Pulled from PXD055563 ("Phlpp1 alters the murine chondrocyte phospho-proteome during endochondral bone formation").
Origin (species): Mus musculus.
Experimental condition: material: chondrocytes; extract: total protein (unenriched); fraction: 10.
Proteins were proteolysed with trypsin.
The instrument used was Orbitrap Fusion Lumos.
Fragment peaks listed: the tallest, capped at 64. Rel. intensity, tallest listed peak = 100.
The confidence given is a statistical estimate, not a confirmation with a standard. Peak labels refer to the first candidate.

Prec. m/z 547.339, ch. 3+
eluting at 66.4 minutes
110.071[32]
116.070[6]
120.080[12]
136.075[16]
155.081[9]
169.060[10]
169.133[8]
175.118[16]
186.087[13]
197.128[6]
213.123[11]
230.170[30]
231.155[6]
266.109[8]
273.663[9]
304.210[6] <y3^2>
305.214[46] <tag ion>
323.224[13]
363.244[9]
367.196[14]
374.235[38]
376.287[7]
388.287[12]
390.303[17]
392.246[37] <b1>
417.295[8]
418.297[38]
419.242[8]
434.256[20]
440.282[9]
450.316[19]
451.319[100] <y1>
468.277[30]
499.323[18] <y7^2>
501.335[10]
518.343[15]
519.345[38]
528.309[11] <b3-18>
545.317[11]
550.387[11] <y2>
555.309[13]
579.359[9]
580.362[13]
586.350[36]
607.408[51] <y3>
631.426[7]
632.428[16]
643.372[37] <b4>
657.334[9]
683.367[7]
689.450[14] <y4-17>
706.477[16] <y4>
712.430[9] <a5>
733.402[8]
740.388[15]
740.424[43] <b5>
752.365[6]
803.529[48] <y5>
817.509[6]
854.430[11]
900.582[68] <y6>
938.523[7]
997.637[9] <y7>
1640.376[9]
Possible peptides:
1. [TMTpro]-SPGPPPPVGVK[TMTpro] [99%]
Mods: a TMTpro tag on the N-terminus and a TMTpro tag on K11 | Explained intensity: 44% | Cleavages seen: 8 of 10 | Protein's organism: Mus musculus | Order taken from the database: P2-P4